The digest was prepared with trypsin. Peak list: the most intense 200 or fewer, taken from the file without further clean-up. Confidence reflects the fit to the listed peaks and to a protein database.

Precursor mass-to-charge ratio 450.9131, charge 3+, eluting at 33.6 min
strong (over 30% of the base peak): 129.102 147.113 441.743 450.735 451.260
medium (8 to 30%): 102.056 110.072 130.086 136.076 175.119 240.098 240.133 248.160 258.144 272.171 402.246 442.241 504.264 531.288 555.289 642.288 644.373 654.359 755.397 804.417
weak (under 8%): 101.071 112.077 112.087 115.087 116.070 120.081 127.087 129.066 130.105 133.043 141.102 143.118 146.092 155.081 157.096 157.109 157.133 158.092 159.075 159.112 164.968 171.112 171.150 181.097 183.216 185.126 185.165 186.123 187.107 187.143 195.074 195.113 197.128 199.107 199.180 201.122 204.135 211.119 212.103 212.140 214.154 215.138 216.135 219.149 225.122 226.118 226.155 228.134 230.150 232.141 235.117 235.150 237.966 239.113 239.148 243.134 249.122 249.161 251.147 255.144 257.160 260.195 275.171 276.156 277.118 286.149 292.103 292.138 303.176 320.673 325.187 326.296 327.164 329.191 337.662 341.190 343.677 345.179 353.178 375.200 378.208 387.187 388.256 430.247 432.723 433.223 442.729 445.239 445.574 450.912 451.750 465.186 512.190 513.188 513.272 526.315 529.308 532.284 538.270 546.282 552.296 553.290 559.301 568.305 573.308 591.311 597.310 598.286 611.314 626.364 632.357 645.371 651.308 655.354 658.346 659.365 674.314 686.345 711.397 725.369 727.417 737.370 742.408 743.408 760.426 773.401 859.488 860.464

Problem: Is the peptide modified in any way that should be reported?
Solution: No, nothing to report.

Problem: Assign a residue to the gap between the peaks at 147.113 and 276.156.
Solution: The spacing of 129.043 matches glutamate (E), whose residue mass is 129.043.

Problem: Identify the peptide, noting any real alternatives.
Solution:
#1 SKEFVQKVEEK 99%

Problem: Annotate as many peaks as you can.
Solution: 101.071 is immonium Q; 102.056 is immonium E; 120.081 is immonium F; 129.102 is y1-H2O; 130.086 is y1-NH3; 130.105 is y1-H2O M+1; 147.113 is y1; 199.107 is b2-NH3; 216.135 is b2; 258.144 is y2-H2O; 276.156 is y2; 327.164 is b3-H2O; 345.179 is b3; 387.187 is y3-H2O; 430.247 is y7²⁺; 445.239 is precursor-NH3³⁺; 445.574 is precursor-NH3³⁺ M+1; 450.912 is precursor³⁺; 504.264 is y4; 559.301 is y9-H2O²⁺; 568.305 is y9²⁺; 573.308 is b5-H2O; 591.311 is b5; 632.357 is y5; 742.408 is y6-H2O; 760.426 is y6; 859.488 is y7

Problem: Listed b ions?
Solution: b2, b3 and b5.

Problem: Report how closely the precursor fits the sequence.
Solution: Expected m/z 450.9136; deviation -1.2 ppm.